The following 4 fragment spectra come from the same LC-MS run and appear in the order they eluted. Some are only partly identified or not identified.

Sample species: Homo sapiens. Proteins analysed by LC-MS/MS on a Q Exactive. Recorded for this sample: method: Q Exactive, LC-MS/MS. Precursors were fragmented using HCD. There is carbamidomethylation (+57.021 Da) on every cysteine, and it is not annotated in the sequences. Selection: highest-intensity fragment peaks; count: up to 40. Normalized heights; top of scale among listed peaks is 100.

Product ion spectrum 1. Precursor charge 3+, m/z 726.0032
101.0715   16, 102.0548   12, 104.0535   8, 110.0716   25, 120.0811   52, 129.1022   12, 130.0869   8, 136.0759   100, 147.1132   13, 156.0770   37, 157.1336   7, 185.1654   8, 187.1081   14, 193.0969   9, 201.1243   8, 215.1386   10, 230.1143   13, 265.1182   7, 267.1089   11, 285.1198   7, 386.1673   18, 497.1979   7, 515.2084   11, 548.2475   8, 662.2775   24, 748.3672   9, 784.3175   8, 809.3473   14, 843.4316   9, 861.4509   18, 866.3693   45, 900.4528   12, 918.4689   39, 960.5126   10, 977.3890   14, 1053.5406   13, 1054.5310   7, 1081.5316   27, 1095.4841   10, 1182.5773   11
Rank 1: EFDRVTLGYTQGFFETEH (prob. 0.99)
Modified residues: none | Error: -1.4 ppm | Intensity explained: 83% | Bond coverage: 13 of 17 | Protein match: UDP-glucuronosyltransferase 1A4 (UGT1A4, P22310) | Residues: 88-105 | Protein's organism: Homo sapiens | Measured neutral mass: 2174.988 Da
Labelled peaks: 136.0759 -> Imm-Y | 120.0811 -> Imm-F | 866.3693 -> y7 | 918.4689 -> b8 | 156.0770 -> y1 | 1081.5316 -> b9 | 110.0716 -> Imm-H | 662.2775 -> y5 | 386.1673 -> y3 | 861.4509 -> b7 | 101.0715 -> Imm-Q | 809.3473 -> y6 | 230.1143 -> TQ internal | 1053.5406 -> a9 | 102.0548 -> a1 | 900.4528 -> b8-18 | 267.1089 -> y2-18 | 515.2084 -> y4 | 1182.5773 -> b10 | 1095.4841 -> y9 | 215.1386 -> TL internal | 843.4316 -> b7-18 | 748.3672 -> b6 | 548.2475 -> b4 | 201.1243 -> VT internal | 497.1979 -> y4-18 | 285.1198 -> y2 | 265.1182 -> YT internal

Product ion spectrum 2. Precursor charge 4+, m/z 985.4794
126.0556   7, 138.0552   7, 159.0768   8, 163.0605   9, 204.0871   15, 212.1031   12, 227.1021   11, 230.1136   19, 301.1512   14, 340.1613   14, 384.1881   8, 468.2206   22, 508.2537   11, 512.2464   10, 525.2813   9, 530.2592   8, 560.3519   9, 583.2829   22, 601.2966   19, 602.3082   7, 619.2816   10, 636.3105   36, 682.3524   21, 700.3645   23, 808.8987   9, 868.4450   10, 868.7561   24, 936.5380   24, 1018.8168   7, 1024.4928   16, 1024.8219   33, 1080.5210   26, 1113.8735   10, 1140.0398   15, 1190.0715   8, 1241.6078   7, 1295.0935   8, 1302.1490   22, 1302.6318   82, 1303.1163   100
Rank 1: SAAATQAVPAPNQQPEVFCNQIFIN[+0.9840]NEWHDAVSRK (prob. 0.75); alternatively SAAATQAVPAPNQQPEVFCNQIFINN[+0.9840]EWHDAVSRK (prob. 0.05)
The fragments leave the site open.
Protein match: Aldehyde dehydrogenase, mitochondrial (ALDH2, P05091) | Residues: 18-52 | Protein's organism: Homo sapiens | Measured neutral mass: 3937.888 Da
Labelled peaks under the best match: 1302.6318 -> y21^2+ | 636.3105 -> PAPNQQ internal | 1024.8219 -> y25^3+ iso1 | 1080.5210 -> y27^3+ | 868.7561 -> y21^3+ | 700.3645 -> b8 | 583.2829 -> b7-18 | 468.2206 -> PNQQ internal | 682.3524 -> b8-18 | 601.2966 -> b7 | 230.1136 -> b3 | 1024.4928 -> y25^3+ | 1140.0398 -> y18^2+ | 301.1512 -> b4 | 340.1613 -> PNQ internal | 212.1031 -> b3-18 | 508.2537 -> PAPNQ internal | 227.1021 -> PE internal | 512.2464 -> b6-18 | 868.4450 -> b10 | 560.3519 -> y5 | 808.8987 -> y13^2+ | 159.0768 -> b2 | 530.2592 -> b6 | 384.1881 -> b5-18 | 1241.6078 -> y10

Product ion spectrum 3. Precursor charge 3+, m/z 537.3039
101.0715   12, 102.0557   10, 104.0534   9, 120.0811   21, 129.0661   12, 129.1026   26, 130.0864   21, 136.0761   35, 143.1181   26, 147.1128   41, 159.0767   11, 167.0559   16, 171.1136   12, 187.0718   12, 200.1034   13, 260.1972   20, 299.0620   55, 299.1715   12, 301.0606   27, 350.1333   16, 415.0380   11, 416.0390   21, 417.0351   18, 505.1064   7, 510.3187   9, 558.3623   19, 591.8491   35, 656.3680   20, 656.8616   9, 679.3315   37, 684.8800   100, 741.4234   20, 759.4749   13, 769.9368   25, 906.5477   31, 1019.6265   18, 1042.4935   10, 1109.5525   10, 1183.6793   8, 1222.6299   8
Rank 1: AGLGEYLFERLTLK (prob. 0.99)
Modified residues: none | Error: +1.4 ppm | Intensity explained: 67% | Bond coverage: 10 of 13 | Protein match: Ferritin light chain (FTL, P02792) | Residues: 160-173 | Protein's organism: Homo sapiens | Measured neutral mass: 1608.890 Da
Labelled peaks: 684.8800 -> y11^2+ | 147.1128 -> y1 | 591.8491 -> y9^2+ | 136.0761 -> Imm-Y | 906.5477 -> y7 | 143.1181 -> GL-28 internal | 129.1026 -> y1-18 | 769.9368 -> y13^2+ | 130.0864 -> y1-17 | 120.0811 -> Imm-F | 260.1972 -> y2 | 656.3680 -> y10^2+ | 741.4234 -> y12^2+ | 1019.6265 -> y8 | 350.1333 -> GEY internal | 759.4749 -> y6 | 101.0715 -> a2 | 171.1136 -> GL internal | 129.0661 -> b2 | 187.0718 -> GE internal | 299.1715 -> b4 | 159.0767 -> GE-28 internal | 102.0557 -> Imm-E | 510.3187 -> y8^2+

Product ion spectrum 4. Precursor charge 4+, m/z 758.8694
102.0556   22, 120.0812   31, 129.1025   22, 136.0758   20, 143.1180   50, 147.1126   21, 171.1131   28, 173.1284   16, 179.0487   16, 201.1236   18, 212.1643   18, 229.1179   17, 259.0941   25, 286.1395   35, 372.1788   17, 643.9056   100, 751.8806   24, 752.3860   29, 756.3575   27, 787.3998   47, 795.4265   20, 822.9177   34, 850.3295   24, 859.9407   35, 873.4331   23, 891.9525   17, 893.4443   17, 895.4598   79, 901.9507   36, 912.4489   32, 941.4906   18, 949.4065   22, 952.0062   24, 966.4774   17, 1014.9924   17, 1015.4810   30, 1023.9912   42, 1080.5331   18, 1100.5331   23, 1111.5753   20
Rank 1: GLDMANASLLDEGTAAAEALQLCYRHNK (prob. 0.90)
Modified residues: only the fixed ones | Error: -0.2 ppm | Intensity explained: 52% | Bond coverage: 11 of 27 | Protein match: Glycine dehydrogenase (decarboxylating), mitochondrial (GLDC, P23378) | Residues: 188-215 | Protein's organism: Homo sapiens | Measured neutral mass: 3031.448 Da
Labelled peaks: 143.1180 -> a2 | 787.3998 -> y13^2+ | 1023.9912 -> y18^2+ | 901.9507 -> y16^2+ | 286.1395 -> b3 | 822.9177 -> y14^2+ | 1015.4810 -> y18-17^2+ | 752.3860 -> y12^2+ iso1 | 171.1131 -> b2 | 751.8806 -> y12^2+ | 873.4331 -> y15^2+ | 129.1025 -> y1-18 | 102.0556 -> Imm-E | 147.1126 -> y1 | 136.0758 -> Imm-Y | 201.1236 -> SL internal | 1080.5331 -> y19^2+ | 893.4443 -> y16-17^2+ | 229.1179 -> LD internal | 966.4774 -> y17^2+ | 1014.9924 -> y18-18^2+ | 173.1284 -> SL-28 internal